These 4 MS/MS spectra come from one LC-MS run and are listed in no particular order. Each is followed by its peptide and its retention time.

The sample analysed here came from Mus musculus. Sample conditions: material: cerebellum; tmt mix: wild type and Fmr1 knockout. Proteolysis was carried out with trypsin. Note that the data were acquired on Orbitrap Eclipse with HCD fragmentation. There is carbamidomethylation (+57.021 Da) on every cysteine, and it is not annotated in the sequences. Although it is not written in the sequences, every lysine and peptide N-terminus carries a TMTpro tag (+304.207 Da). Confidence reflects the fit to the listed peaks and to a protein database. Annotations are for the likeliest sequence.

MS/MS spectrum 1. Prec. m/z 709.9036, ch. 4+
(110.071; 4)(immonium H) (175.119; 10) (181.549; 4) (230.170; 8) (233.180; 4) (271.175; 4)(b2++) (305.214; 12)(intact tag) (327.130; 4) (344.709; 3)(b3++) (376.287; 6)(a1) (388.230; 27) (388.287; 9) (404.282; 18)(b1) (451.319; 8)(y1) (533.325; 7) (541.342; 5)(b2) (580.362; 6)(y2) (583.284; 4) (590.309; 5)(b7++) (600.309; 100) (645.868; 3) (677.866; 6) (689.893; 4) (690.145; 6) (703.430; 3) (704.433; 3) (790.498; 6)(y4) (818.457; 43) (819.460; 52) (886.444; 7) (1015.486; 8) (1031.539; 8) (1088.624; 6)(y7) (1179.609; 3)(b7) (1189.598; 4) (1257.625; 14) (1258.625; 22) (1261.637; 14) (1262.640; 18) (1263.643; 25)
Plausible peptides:
- VHFFTQDHKPSNPLEK	99%
Probable co-eluting peptide: VEGLDPDNVR, 2+, precursor 709.38. Ions: 175.119 = y1, 388.230 = y3, 533.325 = b2, 600.309 = y5, 703.430 = b4, 818.457 = b5
Eluted at 38.3 min

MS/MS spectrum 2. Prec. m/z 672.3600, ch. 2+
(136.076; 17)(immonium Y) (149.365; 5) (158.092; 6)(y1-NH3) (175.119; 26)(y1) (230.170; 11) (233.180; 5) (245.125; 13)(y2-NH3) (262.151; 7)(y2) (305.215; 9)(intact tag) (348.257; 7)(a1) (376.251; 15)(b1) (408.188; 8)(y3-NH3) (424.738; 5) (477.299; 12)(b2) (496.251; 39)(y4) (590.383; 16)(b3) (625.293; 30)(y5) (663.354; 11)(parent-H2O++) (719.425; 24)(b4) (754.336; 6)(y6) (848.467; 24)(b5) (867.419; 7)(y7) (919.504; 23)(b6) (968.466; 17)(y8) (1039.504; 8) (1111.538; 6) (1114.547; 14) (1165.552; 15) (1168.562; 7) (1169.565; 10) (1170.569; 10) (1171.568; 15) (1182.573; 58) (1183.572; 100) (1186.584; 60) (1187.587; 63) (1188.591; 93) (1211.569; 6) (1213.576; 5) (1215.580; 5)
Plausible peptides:
- ATIEEAYSR	99%
Eluted at 33.1 min

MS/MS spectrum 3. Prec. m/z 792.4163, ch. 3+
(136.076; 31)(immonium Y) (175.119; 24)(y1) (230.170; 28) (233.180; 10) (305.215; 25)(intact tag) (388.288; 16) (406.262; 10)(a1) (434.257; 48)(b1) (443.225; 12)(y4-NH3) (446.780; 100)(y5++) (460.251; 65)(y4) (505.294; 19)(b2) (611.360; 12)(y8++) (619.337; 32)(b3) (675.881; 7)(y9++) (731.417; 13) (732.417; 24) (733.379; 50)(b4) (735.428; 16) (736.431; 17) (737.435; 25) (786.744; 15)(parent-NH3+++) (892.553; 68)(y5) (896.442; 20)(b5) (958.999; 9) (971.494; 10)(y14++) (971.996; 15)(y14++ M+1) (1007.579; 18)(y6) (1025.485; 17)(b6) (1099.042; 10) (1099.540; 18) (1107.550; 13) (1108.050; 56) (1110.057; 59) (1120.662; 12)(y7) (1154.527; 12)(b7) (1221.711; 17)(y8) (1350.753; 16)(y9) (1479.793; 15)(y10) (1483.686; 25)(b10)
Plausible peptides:
- EANNYEETLDKPTSR	99%
Eluted at 33.0 min

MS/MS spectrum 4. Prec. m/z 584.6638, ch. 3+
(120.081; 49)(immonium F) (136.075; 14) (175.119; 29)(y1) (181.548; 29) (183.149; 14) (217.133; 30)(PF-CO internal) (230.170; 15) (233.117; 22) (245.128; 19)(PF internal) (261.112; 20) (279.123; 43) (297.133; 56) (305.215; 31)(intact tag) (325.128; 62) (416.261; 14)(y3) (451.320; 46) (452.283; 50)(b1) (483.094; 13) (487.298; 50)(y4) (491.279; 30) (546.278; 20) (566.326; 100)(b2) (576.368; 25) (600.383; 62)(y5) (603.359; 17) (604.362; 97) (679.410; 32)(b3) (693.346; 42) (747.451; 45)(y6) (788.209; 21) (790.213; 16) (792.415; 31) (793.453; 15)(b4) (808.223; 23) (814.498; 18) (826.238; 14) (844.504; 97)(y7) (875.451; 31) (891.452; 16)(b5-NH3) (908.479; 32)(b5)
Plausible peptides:
- FNLNDPFLALQR	99%
Eluted at 62.7 min